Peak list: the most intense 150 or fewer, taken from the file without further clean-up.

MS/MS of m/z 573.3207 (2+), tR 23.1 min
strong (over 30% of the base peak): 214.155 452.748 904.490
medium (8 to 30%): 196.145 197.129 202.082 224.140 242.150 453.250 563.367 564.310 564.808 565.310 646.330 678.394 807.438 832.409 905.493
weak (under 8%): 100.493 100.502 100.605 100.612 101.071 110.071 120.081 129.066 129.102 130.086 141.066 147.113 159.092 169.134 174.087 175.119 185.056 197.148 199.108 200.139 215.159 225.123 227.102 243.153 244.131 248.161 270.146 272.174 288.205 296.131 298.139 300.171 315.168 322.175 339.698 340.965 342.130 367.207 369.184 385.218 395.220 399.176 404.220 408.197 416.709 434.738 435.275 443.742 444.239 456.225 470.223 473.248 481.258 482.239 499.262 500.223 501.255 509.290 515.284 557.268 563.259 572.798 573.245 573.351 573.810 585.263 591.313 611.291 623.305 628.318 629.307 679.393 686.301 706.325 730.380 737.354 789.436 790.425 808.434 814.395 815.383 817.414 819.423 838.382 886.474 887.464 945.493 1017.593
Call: QLPEDKFLR 99%
Elemental formula: C52H84N14O15; Cleavages seen: 8 of 8; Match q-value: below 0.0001; Protein match: Two component transcriptional regulator, LytTR family (Celly_0312, F0RHN8); Measured neutral mass: 1144.627 Da; Order taken from the database: none
Fragment assignments: 101.071 (a1), 120.081 (Imm-F), 175.119 (y1), 199.108 (int. PE-CO), 214.155 (a2), 215.159 (a2 13C), 224.140 (b2-H2O), 225.123 (b2-NH3), 227.102 (int. PE), 242.150 (b2), 243.153 (b2 13C), 244.131 (int. DK), 288.205 (y2), 322.175 (b3-NH3), 339.698 (y5²⁺), 342.130 (int. PED), 395.220 (y6-H2O²⁺), 404.220 (y6²⁺), 435.275 (y3), 443.742 (y7-H2O²⁺), 444.239 (y7-NH3²⁺), 452.748 (y7²⁺), 453.250 (y7²⁺ 13C), 470.223 (int. PEDK), 509.290 (y8²⁺), 563.367 (y4), 564.310 (precursor-H2O²⁺), 564.808 (precursor-NH3²⁺), 565.310 (precursor-NH3²⁺ 13C), 678.394 (y5), 679.393 (y5 13C), 730.380 (int. PEDKFL), 807.438 (y6), 808.434 (y6 13C), 886.474 (y7-H2O), 887.464 (y7-NH3), 904.490 (y7), 905.493 (y7 13C)
Likely interfering peptide: SNLWFNHTK [z=2] - 147.113 (y1), 202.082 (b2), 248.161 (y2), 315.168 (b3), 385.218 (y3), 499.262 (y4), 646.330 (y5), 832.409 (y6), 945.493 (y7)

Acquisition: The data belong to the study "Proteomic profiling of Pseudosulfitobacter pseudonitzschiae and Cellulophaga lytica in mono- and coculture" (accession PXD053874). The study covers Cellulophaga lytica and Pseudosulfitobacter pseudonitzschiae. Recorded for this sample: material: cells from agar colonies; medium: RMAR agar (1.2% agar). Proteins were digested with trypsin. The measurements used Orbitrap Exploris 480 as the mass spectrometer and HCD for fragmentation.